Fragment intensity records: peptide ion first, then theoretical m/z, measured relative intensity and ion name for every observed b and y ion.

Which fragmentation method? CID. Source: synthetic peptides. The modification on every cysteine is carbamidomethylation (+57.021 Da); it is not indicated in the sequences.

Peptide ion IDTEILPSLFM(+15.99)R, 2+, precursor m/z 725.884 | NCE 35
229.118 3 "b(2)"
322.154 9 "y(2)"
330.166 10 "b(3)"
383.699 2 "y(6)(2+)"
440.241 3 "y(7)(2+)"
459.209 78 "b(4)"
469.223 45 "y(3)"
496.784 1 "y(8)(2+)"
561.305 2 "y(9)(2+)"
572.293 268 "b(5)"
582.307 12 "y(4)"
611.829 41 "y(10)(2+)"
669.339 28 "y(5)"
669.342 28 "y(11)(2+)"
685.377 461 "b(6)"
766.392 999 "y(6)"
782.429 13 "b(7)"
869.461 6 "b(8)"
879.476 329 "y(7)"
982.546 26 "b(9)"
992.560 70 "y(8)"
1121.602 13 "y(9)"
1129.614 7 "b(10)"
1222.650 6 "y(10)"
1276.649 8 "b(11)"
1337.677 1 "y(11)"

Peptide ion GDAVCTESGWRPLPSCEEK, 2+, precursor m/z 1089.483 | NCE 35
343.161 18 "b(4)"
405.198 34 "y(3)"
503.192 23 "b(5)"
558.279 22 "y(9)(2+)"
565.229 67 "y(4)"
604.240 15 "b(6)"
610.262 6 "b(11)(2+)"
651.319 9 "y(10)(2+)"
652.261 34 "y(5)"
658.788 14 "b(12)(2+)"
715.330 31 "b(13)(2+)"
723.346 42 "y(12)(2+)"
733.282 30 "b(7)"
749.313 378 "y(6)"
763.856 6 "b(14)(2+)"
787.867 56 "y(13)(2+)"
807.372 17 "b(15)(2+)"
820.314 21 "b(8)"
838.391 49 "y(14)(2+)"
862.398 20 "y(7)"
877.336 53 "b(9)"
887.388 33 "b(16)(2+)"
918.406 244 "y(15)(2+)"
959.450 313 "y(8)"
1003.459 999 "y(17)(2+)"
1016.430 55 "b(18)(2+)"
1060.972 15 "y(18)(2+)"
1063.415 57 "b(10)"
1115.551 141 "y(9)"
1219.516 329 "b(11)"
1301.631 91 "y(10)"
1316.569 22 "b(12)"
1358.652 123 "y(11)"
1429.653 479 "b(13)"
1445.684 224 "y(12)"
1526.706 10 "b(14)"
1574.727 77 "y(13)"
1613.738 53 "b(15)"
1675.774 97 "y(14)"
1773.768 20 "b(16)"
1835.805 69 "y(15)"
1902.811 69 "b(17)"

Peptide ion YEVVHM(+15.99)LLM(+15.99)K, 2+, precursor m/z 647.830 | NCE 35
293.113 715 "b(2)"
294.148 188 "y(2)"
334.180 3 "y(5)(2+)"
388.176 7 "b(6)(2+)"
392.182 490 "b(3)"
402.709 136 "y(6)(2+)"
407.232 115 "y(3)"
444.718 18 "b(7)(2+)"
452.243 108 "y(7)(2+)"
491.250 112 "b(4)"
501.260 27 "b(8)(2+)"
501.777 734 "y(8)(2+)"
520.316 150 "y(4)"
566.299 125 "y(9)(2+)"
574.778 56 "b(9)(2+)"
628.309 253 "b(5)"
667.352 330 "y(5)"
775.344 134 "b(6)"
804.411 999 "y(6)"
888.428 181 "b(7)"
903.479 447 "y(7)"
1001.512 343 "b(8)"
1002.547 339 "y(8)"
1131.590 7 "y(9)"
1148.548 226 "b(9)"

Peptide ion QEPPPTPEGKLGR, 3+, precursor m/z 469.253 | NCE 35
173.116 6 "y(3)(2+)"
175.119 29 "y(1)"
232.140 14 "y(2)"
237.163 5 "y(4)(2+)"
258.108 87 "b(2)"
265.674 71 "y(5)(2+)"
330.195 6 "y(6)(2+)"
345.224 31 "y(3)"
355.161 16 "b(3)"
378.722 253 "y(7)(2+)"
429.246 34 "y(8)(2+)"
452.214 41 "b(4)"
473.319 6 "y(4)"
477.772 112 "y(9)(2+)"
526.298 201 "y(10)(2+)"
530.341 27 "y(5)"
531.267 13 "b(10)(2+)"
549.267 9 "b(5)"
574.825 999 "y(11)(2+)"
587.809 53 "b(11)(2+)"
616.320 8 "b(12)(2+)"
639.346 62 "y(12)(2+)"
650.314 6 "b(6)"
659.383 17 "y(6)"
747.367 1 "b(7)"
756.436 39 "y(7)"
857.484 2 "y(8)"
876.410 2 "b(8)"
954.537 2 "y(9)"
1061.526 1 "b(10)"

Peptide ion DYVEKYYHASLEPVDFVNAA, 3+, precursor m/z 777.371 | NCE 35
275.135 42 "y(3)"
279.098 29 "b(2)"
318.155 7 "b(5)(2+)"
374.203 28 "y(4)"
378.166 18 "b(3)"
399.687 19 "b(6)(2+)"
481.219 3 "b(7)(2+)"
507.209 14 "b(4)"
521.272 36 "y(5)"
585.267 20 "b(9)(2+)"
635.304 13 "b(5)"
636.299 56 "y(6)"
685.325 92 "b(11)(2+)"
685.341 92 "y(13)(2+)"
749.846 751 "b(12)(2+)"
766.873 53 "y(14)(2+)"
798.367 39 "b(6)"
798.372 39 "b(13)(2+)"
832.420 124 "y(8)"
847.907 248 "b(14)(2+)"
848.404 248 "y(15)(2+)"
905.420 358 "b(15)(2+)"
912.452 27 "y(16)(2+)"
961.430 32 "b(7)"
961.463 32 "y(9)"
976.973 32 "y(17)(2+)"
978.954 680 "b(16)(2+)"
1026.507 52 "y(18)(2+)"
1028.489 999 "b(17)(2+)"
1074.547 25 "y(10)"
1085.510 652 "b(18)(2+)"
1098.489 10 "b(8)"
1108.039 16 "y(19)(2+)"
1121.029 28 "b(19)(2+)"
1161.579 5 "y(11)"
1169.526 7 "b(9)"
1232.616 8 "y(12)"
1256.558 3 "b(10)"
1369.642 3 "b(11)"
1369.675 3 "y(13)"
1498.685 15 "b(12)"

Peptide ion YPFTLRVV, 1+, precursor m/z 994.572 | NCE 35
373.256 29 "y(3)"
408.192 45 "b(3)"
486.340 65 "y(4)"
509.239 64 "b(4)"
587.388 86 "y(5)"
622.324 75 "b(5)"
734.456 134 "y(6)"
778.425 999 "b(6)"
831.509 76 "y(7)"
877.493 368 "b(7)"

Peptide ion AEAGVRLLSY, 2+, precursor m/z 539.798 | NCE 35
182.081 209 "y(1)"
201.087 182 "b(2)"
269.113 663 "y(2)"
272.124 65 "b(3)"
326.195 2 "y(5)(2+)"
329.146 25 "b(4)"
349.203 7 "b(7)(2+)"
375.729 4 "y(6)(2+)"
382.197 53 "y(3)"
405.745 52 "b(8)(2+)"
428.214 93 "b(5)"
439.758 215 "y(8)(2+)"
449.261 235 "b(9)(2+)"
495.281 63 "y(4)"
504.280 20 "y(9)(2+)"
584.315 92 "b(6)"
651.382 255 "y(5)"
697.399 126 "b(7)"
750.451 55 "y(6)"
807.472 169 "y(7)"
810.483 999 "b(8)"
878.509 398 "y(8)"
897.515 309 "b(9)"
1007.552 1 "y(9)"

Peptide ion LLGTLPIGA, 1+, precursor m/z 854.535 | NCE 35
260.160 8 "y(3)"
284.197 3 "b(3)"
357.213 999 "y(4)"
385.245 58 "b(4)"
470.297 209 "y(5)"
498.329 179 "b(5)"
571.345 12 "y(6)"
595.381 61 "b(6)"
628.366 91 "y(7)"
708.465 193 "b(7)"
741.451 16 "y(8)"
765.487 81 "b(8)"

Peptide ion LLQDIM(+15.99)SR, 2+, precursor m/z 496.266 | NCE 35
175.119 24 "y(1)"
227.175 276 "b(2)"
261.639 10 "y(4)(2+)"
262.151 127 "y(2)"
355.234 140 "b(3)"
383.182 623 "y(6)(2+)"
409.186 141 "y(3)"
439.724 135 "y(7)(2+)"
470.261 155 "b(4)"
522.270 100 "y(4)"
583.345 74 "b(5)"
637.297 493 "y(5)"
730.380 38 "b(6)"
765.356 999 "y(6)"
817.412 12 "b(7)"
878.440 18 "y(7)"

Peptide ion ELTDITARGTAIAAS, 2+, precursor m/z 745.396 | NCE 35
243.134 2 "b(2)"
248.124 35 "y(3)"
344.182 6 "b(3)"
361.208 49 "y(4)"
409.230 2 "y(9)(2+)"
432.245 29 "y(5)"
459.209 17 "b(4)"
479.254 3 "b(9)(2+)"
516.296 3 "y(11)(2+)"
529.777 6 "b(10)(2+)"
533.293 13 "y(6)"
565.296 126 "b(11)(2+)"
572.293 53 "b(5)"
573.809 7 "y(12)(2+)"
590.314 36 "y(7)"
621.838 395 "b(12)(2+)"
624.333 13 "y(13)(2+)"
657.357 793 "b(13)(2+)"
673.340 27 "b(6)"
680.875 2 "y(14)(2+)"
692.875 999 "b(14)(2+)"
817.453 30 "y(9)"
900.479 97 "b(8)"
918.500 85 "y(10)"
957.500 25 "b(9)"
1031.584 14 "y(11)"
1058.548 128 "b(10)"
1129.585 279 "b(11)"
1146.611 13 "y(12)"
1242.669 384 "b(12)"
1247.659 11 "y(13)"
1313.706 31 "b(13)"
1384.743 1 "b(14)"

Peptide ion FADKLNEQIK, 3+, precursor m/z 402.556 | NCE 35
147.113 14 "y(1)"
194.631 1 "y(3)(2+)"
219.113 92 "b(2)"
231.621 1 "b(4)(2+)"
259.153 1 "y(4)(2+)"
260.197 9 "y(2)"
288.163 1 "b(5)(2+)"
316.174 5 "y(5)(2+)"
334.140 4 "b(3)"
345.184 6 "b(6)(2+)"
372.716 7 "y(6)(2+)"
388.255 20 "y(3)"
409.706 2 "b(7)(2+)"
436.764 69 "y(7)(2+)"
462.235 3 "b(4)"
473.735 13 "b(8)(2+)"
494.277 996 "y(8)(2+)"
517.298 29 "y(4)"
529.796 999 "y(9)(2+)"
530.277 999 "b(9)(2+)"
575.319 7 "b(5)"
631.341 26 "y(5)"
689.362 2 "b(6)"
744.425 28 "y(6)"
818.404 1 "b(7)"
872.520 1 "y(7)"
946.463 6 "b(8)"
987.547 1 "y(8)"